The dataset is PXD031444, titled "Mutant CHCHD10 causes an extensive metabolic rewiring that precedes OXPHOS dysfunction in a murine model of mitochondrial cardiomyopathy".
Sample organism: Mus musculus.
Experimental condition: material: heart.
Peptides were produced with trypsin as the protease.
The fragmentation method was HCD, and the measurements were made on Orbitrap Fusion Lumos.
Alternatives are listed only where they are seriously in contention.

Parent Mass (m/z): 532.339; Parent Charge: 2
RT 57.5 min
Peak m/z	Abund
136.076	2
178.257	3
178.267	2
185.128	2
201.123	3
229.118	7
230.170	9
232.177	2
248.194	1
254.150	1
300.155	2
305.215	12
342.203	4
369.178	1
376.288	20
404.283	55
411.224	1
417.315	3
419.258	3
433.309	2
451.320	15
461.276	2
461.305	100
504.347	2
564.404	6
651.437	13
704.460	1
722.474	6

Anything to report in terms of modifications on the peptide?
Yes, a TMTpro tag on K7.

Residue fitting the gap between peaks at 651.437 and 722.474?
Gap 71.037: alanine (A), residue mass 71.037.

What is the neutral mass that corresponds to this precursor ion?
1062.663 Da, the result of (m/z minus 1.00728) times 2.

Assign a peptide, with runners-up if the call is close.
LDLASLK[TMTpro] [firm, 99%]

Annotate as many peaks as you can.
201.123 (a2); 229.118 (b2); 305.215 (whole tag); 342.203 (b3); 433.309 (y1-H2O); 451.320 (y1); 564.404 (y2); 651.437 (y3); 704.460 (y4-H2O); 722.474 (y4)